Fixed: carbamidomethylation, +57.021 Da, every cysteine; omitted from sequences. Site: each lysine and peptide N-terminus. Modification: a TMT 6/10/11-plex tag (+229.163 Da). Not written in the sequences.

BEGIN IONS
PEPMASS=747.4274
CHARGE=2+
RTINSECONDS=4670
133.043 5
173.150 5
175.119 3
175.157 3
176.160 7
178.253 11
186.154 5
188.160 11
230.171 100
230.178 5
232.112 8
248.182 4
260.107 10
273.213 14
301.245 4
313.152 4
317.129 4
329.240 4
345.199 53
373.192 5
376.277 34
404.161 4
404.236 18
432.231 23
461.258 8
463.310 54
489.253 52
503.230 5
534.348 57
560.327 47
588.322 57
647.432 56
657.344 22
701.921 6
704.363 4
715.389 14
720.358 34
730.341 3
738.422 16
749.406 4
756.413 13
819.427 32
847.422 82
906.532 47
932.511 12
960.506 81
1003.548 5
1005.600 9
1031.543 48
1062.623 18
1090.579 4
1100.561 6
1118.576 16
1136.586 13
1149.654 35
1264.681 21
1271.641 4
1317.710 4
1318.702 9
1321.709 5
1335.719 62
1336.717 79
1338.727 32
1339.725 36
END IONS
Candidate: DSGVCVLASK - almost certain, 99%
Intensity explained: 69%
Cleavages seen: 8 of 9
From protein: DNA-directed RNA polymerase subunit beta (rpoB, B8G1V8)
Taxon: Desulfitobacterium hafniense
Order taken from the database: C5-V6
Fragment matches: [(230.171, "intact tag"), (847.422, "b6"), (960.506, "b7"), (534.348, "y3"), (588.322, "b4"), (647.432, "y4"), (463.310, "y2"), (345.199, "b1"), (489.253, "b3"), (1031.543, "b8"), (560.327, "a4"), (906.532, "y6"), (1149.654, "y9"), (376.277, "y1"), (819.427, "a6"), (432.231, "b2"), (1062.623, "y8"), (404.236, "a2"), (738.422, "parent-H2O^2"), (1118.576, "b9"), (932.511, "a7"), (260.107, "int. VC"), (1005.600, "y7"), (461.258, "a3"), (232.112, "int. VC-CO"), (1100.561, "b9-H2O"), (133.043, "Imm-C(cam)"), (373.192, "int. CVL"), (1003.548, "a8"), (1090.579, "a9"), (404.161, "int. SGVC"), (317.129, "int. GVC"), (730.341, "b5-H2O")]

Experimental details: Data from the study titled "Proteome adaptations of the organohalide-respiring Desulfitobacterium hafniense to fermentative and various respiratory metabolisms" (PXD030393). Taxon: Desulfitobacterium hafniense DCB-2. Experimental condition: strain: DCB-2; material: cells; extract: OFF-Gel peptide fraction; fraction: 04. Enzymatic digestion was performed using trypsin. Fragmentation was carried out by HCD, with Orbitrap Fusion Lumos as the instrument.